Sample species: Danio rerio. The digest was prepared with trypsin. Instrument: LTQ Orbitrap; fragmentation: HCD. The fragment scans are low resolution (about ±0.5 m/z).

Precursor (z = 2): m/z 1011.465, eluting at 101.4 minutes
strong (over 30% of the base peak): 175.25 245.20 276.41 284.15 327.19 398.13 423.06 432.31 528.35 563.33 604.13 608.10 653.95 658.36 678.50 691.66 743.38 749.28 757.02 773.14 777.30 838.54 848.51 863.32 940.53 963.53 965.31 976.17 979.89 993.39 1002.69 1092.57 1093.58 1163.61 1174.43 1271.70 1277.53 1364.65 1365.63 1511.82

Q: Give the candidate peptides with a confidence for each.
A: APNDLM[Oxidation]SNAEDVADQFLR, firm

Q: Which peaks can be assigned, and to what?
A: 1002.69: p-H2O++; 1277.53: y11+; 976.17: y17++; 1092.57: y9+; 1364.65: y12+; 398.13: b4+; 963.53: y8+; 848.51: y7+; 1365.63: y12+ iso1; 1163.61: y10+; 563.33: y4+; 658.36: b6+; 1174.43: b11+; 175.25: y1+; 749.28: y6+; 1093.58: y9+ iso1; 678.50: y5+; 1511.82: y13+

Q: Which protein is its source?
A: Surfeit locus protein 4 (surf4l, Q6DGJ8), residues 2 to 19.

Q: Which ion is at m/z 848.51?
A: m/z 848.51 is assigned as y7+, that is, the last 7 residues (VADQFLR), charge 1+.

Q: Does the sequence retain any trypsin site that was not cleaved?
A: None present.

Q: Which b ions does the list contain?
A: b4, b6 and b11.